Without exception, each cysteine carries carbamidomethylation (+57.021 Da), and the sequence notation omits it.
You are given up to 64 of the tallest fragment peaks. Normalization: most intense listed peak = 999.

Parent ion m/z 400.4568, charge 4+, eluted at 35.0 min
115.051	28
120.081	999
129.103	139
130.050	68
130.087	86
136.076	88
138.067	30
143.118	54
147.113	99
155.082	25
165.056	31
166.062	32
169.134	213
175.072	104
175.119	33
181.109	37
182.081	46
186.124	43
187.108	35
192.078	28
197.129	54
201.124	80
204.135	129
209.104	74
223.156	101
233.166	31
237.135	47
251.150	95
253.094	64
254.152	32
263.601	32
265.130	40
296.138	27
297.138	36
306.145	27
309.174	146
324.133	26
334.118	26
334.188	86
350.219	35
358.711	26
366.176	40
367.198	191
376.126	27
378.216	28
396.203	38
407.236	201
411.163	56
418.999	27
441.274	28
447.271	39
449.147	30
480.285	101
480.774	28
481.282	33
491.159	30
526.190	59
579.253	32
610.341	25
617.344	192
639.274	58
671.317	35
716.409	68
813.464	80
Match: DSAHN(deam)LFPVHIYGK
Posterior probability: 0.98
Modified residues: deamidation on N5
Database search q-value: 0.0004
Neutral mass: 1597.798 Da
Residues the ladder does not order: D1-H4
Annotated peaks: imm F at 120.081, y_1-H2O at 129.103, y_1-NH3 at 130.087, imm Y at 136.076, y_1 at 147.113, int PV-CO at 169.134, a_2 at 175.072, int AH-CO at 181.109, y_2-H2O at 186.124, y_2-NH3 at 187.108, int PV at 197.129, y_2 at 204.135, int AH at 209.104, int HI-CO at 223.156, int VH at 237.135, int HI at 251.150, int HN(deam) at 253.094, b_5++ at 263.601, int SAH at 296.138, y_5++ at 309.174, int AHN(deam) at 324.133, int PVH at 334.188, int VHI at 350.219, y_6++ at 358.711, int HN(deam)L at 366.176, y_3 at 367.198, prec-NH3++++ at 396.203, y_7++ at 407.236, b_4 at 411.163, int PVHI at 447.271, y_4 at 480.285, y_8++ at 480.774, b_5 at 526.190, int PVHIY at 610.341, y_5 at 617.344, b_6 at 639.274, y_6 at 716.409, y_7 at 813.464

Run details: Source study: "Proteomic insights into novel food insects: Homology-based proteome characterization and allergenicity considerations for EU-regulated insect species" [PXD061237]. Sample details: material: dried whole insect powder. Digestion of the proteins employed trypsin. The instrument used was Q Exactive HF.